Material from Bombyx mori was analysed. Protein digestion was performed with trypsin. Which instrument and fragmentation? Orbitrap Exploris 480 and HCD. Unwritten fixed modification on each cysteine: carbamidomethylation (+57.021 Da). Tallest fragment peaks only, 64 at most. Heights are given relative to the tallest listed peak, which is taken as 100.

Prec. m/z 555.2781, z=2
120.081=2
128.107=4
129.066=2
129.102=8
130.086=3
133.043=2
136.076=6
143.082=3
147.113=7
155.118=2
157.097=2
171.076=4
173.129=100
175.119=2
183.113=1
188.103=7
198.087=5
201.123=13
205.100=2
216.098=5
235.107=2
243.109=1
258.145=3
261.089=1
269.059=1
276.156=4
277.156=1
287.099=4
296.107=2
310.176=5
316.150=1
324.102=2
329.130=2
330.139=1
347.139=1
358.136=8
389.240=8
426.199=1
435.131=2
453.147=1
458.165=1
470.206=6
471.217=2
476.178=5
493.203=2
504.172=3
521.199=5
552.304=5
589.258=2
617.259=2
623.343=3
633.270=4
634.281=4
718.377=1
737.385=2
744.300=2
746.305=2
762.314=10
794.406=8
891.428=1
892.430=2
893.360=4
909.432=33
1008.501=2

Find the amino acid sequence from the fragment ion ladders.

The neutral mass of the precursor (m/z 555.2781, 2+) is 1108.542 Da.

Start at 19.018 (water plus a proton) and follow the y series from the C-terminus:
y1 147.113: +128.095 = K
y2 276.156: +129.043 = E
y3 389.240: +113.084 = L/I
y4 552.304: +163.064 = Y
y5 623.343: +71.039 = A
y6 737.385: +114.042 = N
y7 794.406: +57.021 = G
y8 909.432: +115.026 = D
y9 1008.501: +99.069 = V
How far from the last y ion to MH+? 101.05 = T

Take a proton (1.007) as the start and read the b series from the N-terminus:
b2 201.123: +200.116 = possibly L/I + S, or T + V (order not shown)
b3 316.150: +115.027 = D

Answer: the peptide is TVDGNAYLEK, with calculated mass 1108.540 Da. The masses do not tell L from I, so that choice is not read from the ladders.

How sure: very strong
Assignments: 129.10 -> y1-18, 130.09 -> y1-17, 136.08 -> imm Y, 147.11 -> y1, 173.13 -> a2, 183.11 -> b2-18, 201.12 -> b2, 235.11 -> int AY, 243.11 -> int GNA, 258.15 -> y2-18, 276.16 -> y2, 277.16 -> int YL, 287.10 -> int DGN, 316.15 -> b3, 358.14 -> int DGNA, 389.24 -> y3, 552.30 -> y4, 623.34 -> y5, 737.39 -> y6, 794.41 -> y7, 891.43 -> y8-18, 909.43 -> y8, 1008.50 -> y9
Likely also present: NTMEYCYK, 2+, precursor 554.73. Ions: 216.10 -> b2, 310.18 -> y2, 347.14 -> b3, 470.21 -> y3, 476.18 -> b4, 633.27 -> y4, 762.31 -> y5, 893.36 -> y6